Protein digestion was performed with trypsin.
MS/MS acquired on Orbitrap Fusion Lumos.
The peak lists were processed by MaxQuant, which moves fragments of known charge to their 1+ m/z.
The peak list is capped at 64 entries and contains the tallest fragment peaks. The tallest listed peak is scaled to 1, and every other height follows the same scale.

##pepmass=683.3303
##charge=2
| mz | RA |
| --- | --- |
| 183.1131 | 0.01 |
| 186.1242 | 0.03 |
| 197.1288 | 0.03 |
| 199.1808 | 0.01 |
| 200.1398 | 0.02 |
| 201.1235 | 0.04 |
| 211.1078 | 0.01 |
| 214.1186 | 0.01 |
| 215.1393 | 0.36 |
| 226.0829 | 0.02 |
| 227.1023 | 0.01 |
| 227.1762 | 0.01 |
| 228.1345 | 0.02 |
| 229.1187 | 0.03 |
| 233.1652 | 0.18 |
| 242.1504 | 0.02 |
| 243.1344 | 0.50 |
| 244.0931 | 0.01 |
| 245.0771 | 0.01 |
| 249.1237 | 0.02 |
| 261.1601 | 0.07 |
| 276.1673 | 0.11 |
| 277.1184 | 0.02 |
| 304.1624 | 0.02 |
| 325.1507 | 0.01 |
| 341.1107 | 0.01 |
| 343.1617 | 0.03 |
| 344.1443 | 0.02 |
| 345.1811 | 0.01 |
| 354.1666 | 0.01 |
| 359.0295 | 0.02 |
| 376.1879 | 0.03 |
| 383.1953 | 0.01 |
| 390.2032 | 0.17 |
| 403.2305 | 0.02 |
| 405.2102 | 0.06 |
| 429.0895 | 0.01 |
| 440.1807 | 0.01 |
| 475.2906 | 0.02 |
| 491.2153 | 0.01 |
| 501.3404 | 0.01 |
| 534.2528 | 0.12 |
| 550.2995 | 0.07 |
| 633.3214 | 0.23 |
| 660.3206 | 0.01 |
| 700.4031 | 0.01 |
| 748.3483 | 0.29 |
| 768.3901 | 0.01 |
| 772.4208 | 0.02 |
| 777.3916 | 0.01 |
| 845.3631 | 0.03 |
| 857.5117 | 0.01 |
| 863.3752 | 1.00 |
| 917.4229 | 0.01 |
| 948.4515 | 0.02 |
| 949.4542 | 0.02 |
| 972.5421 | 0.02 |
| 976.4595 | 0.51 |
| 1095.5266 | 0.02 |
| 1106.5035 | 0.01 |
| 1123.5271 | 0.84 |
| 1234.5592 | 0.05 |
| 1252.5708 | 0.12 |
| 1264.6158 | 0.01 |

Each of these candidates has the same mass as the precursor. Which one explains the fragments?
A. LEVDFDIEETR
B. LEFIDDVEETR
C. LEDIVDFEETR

Candidate B, LEFIDDVEETR. Count the b and y ions that match: 6 for A, 11 for B and 6 for C.

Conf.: 99%
Fragment ions: 276.1673 y2, 405.2102 y3, 534.2528 y4, 633.3214 y5, 748.3483 y6, 863.3752 y7, 976.4595 y8, 1123.5271 y9, 1252.5708 y10, 243.1344 b2, 390.2032 b3, 845.3631 y7-H2O, 1106.5035 y9-NH3, 1234.5592 y10-H2O, 215.1393 a2, 201.1235 internal-ID-CO, 229.1187 internal-ID, 233.1652 internal-FI-CO, 249.1237 internal-EF-CO, 261.1601 internal-FI, 277.1184 internal-EF, 344.1443 internal-IDD, 376.1879 internal-FID, 491.2153 internal-FIDD